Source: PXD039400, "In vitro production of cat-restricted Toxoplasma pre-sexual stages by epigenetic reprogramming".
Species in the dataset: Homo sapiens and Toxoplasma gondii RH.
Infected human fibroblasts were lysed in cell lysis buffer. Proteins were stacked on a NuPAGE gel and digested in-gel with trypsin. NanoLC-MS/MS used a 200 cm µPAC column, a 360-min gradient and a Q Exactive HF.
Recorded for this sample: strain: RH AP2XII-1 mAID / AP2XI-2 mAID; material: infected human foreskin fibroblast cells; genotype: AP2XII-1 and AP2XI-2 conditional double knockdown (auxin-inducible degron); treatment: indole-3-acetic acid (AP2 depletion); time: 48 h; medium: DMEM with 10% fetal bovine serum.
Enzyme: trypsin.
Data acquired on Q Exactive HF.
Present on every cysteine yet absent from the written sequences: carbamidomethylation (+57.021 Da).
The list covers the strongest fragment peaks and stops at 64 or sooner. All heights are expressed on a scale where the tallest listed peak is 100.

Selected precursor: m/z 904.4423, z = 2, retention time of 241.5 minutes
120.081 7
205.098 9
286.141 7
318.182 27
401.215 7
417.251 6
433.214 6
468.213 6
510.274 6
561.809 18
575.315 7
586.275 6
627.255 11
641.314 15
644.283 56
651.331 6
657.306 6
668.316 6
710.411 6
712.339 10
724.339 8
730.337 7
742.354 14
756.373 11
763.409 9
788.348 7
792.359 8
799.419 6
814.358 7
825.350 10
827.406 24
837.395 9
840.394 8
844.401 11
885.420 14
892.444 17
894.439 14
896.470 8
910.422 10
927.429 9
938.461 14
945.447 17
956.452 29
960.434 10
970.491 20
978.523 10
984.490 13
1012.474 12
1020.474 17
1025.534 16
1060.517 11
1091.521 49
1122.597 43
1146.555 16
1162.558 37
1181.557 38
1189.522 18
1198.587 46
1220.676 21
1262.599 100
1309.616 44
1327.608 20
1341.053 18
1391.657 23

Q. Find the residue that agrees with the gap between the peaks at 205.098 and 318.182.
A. The gap equals 113.084 and corresponds to leucine or isoleucine (L/I), which has a residue mass of 113.084.

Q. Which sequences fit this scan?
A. FGIVEGLM[+15.9949]TTVHAMTAN, very strong

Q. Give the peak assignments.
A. 1262.599: y12, 644.283: y6, 1198.587: y12-CH4SO, 318.182: b3, 945.447: y9, 844.401: y8, 627.255: y6-NH3, 927.429: y9-H2O, 205.098: b2, 120.081: immonium F, 286.141: int VEG, 417.251: b4, 651.331: b12²⁺

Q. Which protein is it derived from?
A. Glyceraldehyde-3-phosphate dehydrogenase (TGVEG_289690, A0A125YJ41, Toxoplasma gondii), residues 317 to 333 (not unique: other genes encoding it, 1).

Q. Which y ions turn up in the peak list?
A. y6, y8, y9 and y12.

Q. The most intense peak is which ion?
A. m/z 1262.599 is labelled y12, which refers to the last 12 residues (GLMTTVHAMTAN), charge 1+.

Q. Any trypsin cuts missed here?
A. Zero missed sites.